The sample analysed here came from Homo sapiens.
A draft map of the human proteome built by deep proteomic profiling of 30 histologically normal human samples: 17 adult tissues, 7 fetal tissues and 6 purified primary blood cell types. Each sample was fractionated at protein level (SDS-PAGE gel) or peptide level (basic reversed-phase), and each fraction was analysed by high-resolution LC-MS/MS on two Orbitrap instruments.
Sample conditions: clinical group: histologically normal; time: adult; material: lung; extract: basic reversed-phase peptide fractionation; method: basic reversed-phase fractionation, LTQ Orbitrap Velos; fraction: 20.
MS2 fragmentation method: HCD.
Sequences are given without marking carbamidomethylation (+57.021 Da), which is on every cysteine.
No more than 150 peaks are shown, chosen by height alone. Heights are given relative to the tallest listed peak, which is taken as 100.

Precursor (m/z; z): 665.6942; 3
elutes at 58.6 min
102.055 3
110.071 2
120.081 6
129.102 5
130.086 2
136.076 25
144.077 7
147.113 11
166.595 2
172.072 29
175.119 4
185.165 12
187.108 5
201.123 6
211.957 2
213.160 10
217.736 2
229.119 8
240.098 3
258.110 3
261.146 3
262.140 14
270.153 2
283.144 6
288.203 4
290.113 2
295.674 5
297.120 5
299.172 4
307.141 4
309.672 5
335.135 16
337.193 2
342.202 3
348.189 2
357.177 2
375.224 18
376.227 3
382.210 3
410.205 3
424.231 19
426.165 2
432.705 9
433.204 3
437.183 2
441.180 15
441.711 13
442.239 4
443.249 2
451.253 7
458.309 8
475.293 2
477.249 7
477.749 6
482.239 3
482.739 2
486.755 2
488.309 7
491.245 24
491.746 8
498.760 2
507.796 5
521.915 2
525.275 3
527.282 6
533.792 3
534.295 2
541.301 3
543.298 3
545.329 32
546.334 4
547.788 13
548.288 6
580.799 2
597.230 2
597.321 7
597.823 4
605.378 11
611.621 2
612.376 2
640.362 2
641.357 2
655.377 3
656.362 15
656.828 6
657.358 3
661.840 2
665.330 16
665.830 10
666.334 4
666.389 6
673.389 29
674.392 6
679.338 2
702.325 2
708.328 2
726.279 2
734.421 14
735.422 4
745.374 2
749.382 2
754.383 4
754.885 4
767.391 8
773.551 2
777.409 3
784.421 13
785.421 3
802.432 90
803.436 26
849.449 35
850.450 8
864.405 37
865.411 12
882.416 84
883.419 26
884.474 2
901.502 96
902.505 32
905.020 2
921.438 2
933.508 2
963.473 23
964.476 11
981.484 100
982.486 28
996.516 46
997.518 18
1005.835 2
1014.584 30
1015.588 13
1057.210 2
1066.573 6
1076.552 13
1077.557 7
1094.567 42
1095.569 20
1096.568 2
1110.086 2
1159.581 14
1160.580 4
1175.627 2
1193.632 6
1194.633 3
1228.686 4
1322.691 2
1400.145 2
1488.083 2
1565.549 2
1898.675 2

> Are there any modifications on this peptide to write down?
None.

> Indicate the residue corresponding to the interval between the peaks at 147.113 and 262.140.
Observed difference: 115.027. Matching residue: aspartate (D). Residue mass: 115.027.

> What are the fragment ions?
147.113 -> y1, 262.140 -> y2, 375.224 -> y3, 488.309 -> y4, 545.329 -> y5, 673.389 -> y6, 802.432 -> y7, 901.502 -> y8, 451.253 -> y8 2+, 1014.584 -> y9, 507.796 -> y9 2+, 1228.686 -> y11, 777.409 -> y14 2+, 933.508 -> y17 2+, 442.239 -> b4, 270.153 -> b5 2+, 767.391 -> b7, 882.416 -> b8, 441.711 -> b8 2+, 981.484 -> b9, 491.245 -> b9 2+, 1094.567 -> b10, 547.788 -> b10 2+, 1193.632 -> b11, 597.321 -> b11 2+, 661.840 -> b12 2+, 754.383 -> b14 2+, 129.102 -> y1-H2O, 130.086 -> y1-NH3, 655.377 -> y6-H2O, 656.362 -> y6-NH3, 784.421 -> y7-H2O, 884.474 -> y8-NH3, 424.231 -> b4-H2O, 261.146 -> b5-H2O 2+, 309.672 -> b6-H2O 2+, 749.382 -> b7-H2O, 864.405 -> b8-H2O, 432.705 -> b8-H2O 2+, 963.473 -> b9-H2O, 482.239 -> b9-H2O 2+, 1076.552 -> b10-H2O, 1175.627 -> b11-H2O, 745.374 -> b14-H2O 2+, 102.055 -> a1, 1066.573 -> a10, 185.165 -> int(VL-CO), 201.123 -> int(VE-CO), 213.160 -> int(VL), 229.119 -> int(VE), 240.098 -> int(EQ-H2O), 258.110 -> int(EQ), 299.172 -> int(QGL), 342.202 -> int(LVE), 357.177 -> int(VEQ), 441.180 -> int(PPMD), 376.227 -> y3 13C, 433.204 -> b8-H2O 2+ 13C, 482.739 -> b9-H2O 2+ 13C, 491.746 -> b9 2+ 13C, 546.334 -> y5 13C, 548.288 -> b10 2+ 13C, 597.823 -> b11 2+ 13C, 674.392 -> y6 13C, 754.885 -> b14 2+ 13C, 785.421 -> y7-H2O 13C, 803.436 -> y7 13C, 865.411 -> b8-H2O 13C, 883.419 -> b8 13C, 902.505 -> y8 13C, 964.476 -> b9-H2O 13C, 982.486 -> b9 13C, 1015.588 -> y9 13C, 1077.557 -> b10-H2O 13C, 1095.569 -> b10 13C, 1096.568 -> b10 13C2, 1194.633 -> b11 13C

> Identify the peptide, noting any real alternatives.
EGVRPPMDVLVEQGLLDK - 99%

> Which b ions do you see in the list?
b4, b5, b7, b8, b9, b10, b11, b12 and b14.

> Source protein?
Napsin-A (NAPSA, O96009), residues 197 to 214.

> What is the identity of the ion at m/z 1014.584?
m/z 1014.584 is assigned as y9, that is, the last 9 residues (LVEQGLLDK), charge 1+.